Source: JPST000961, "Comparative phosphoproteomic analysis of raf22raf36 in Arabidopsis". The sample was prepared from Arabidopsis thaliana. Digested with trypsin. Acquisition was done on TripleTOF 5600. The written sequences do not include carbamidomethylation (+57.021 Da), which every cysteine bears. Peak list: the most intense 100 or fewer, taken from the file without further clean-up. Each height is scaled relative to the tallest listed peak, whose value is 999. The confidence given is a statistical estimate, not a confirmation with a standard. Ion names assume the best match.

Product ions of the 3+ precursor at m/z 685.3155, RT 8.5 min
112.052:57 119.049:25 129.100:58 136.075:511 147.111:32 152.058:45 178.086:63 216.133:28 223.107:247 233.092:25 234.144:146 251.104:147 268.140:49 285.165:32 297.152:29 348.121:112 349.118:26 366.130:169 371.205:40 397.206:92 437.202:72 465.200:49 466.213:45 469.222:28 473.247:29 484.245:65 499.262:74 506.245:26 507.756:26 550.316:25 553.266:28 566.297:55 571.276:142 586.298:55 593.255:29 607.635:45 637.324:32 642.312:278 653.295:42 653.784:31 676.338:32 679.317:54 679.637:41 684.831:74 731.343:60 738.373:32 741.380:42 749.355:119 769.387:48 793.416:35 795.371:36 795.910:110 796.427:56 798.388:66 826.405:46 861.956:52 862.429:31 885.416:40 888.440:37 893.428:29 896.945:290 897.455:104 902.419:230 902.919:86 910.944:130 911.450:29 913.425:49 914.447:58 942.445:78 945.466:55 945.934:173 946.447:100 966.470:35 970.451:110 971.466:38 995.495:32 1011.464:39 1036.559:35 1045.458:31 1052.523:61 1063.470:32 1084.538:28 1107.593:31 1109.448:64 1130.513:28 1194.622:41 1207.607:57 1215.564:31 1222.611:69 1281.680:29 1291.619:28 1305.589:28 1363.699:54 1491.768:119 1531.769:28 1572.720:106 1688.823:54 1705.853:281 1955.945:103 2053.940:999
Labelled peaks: 147.11 = y1 | 234.14 = y2 | 397.21 = y3 | 484.25 = y4 | 571.28 = y5 | 642.31 = y6 | 741.38 = y7 | 798.39 = y8 | 885.42 = y9 | 942.45 = y10 | 1109.45 = y11 | 1305.59 = y13 | 653.30 = y13++ | 731.34 = y14++ | 795.37 = y15++ | 1688.82 = y16 | 902.42 = y17++ | 945.93 = y18++ | 251.10 = b2 | 366.13 = b3 | 465.20 = b4 | 593.26 = b5 | 749.36 = b6 | 945.47 = b8 | 473.25 = b8++ | 216.13 = y2-H2O | 553.27 = y5-H2O | 1011.46 = y11-H3PO4 | 506.25 = y11-H3PO4++ | 1207.61 = y13-H3PO4 | 1363.70 = y14-H3PO4 | 1491.77 = y15-H3PO4 | 1572.72 = y15-NH3 | 795.91 = y16-H3PO4++ | 1705.85 = y17-H3PO4 | 893.43 = y17-H2O++ | 896.95 = y18-H3PO4++ | 233.09 = b2-H2O | 348.12 = b3-H2O | 507.76 = b9-H3PO4++ | 1215.56 = b12-H3PO4 | 223.11 = a2 | 437.20 = a4 | 679.32 = precursor-H2O+++ | 679.64 = precursor-NH3+++ | 285.17 = int. QR | 499.26 = int. DVQR | 136.08 = immonium Y | 897.46 = y18-H3PO4++ isotope | 902.92 = y17++ isotope
Best candidate: YSDVQRPVS(ph)GSGVASSYSK
Confidence: probable
Other candidates: -
Cleavages seen: 17 of 18 | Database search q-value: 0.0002 | Neutral mass: 2052.925 Da | Order not fixed by the main ion series: P7-V8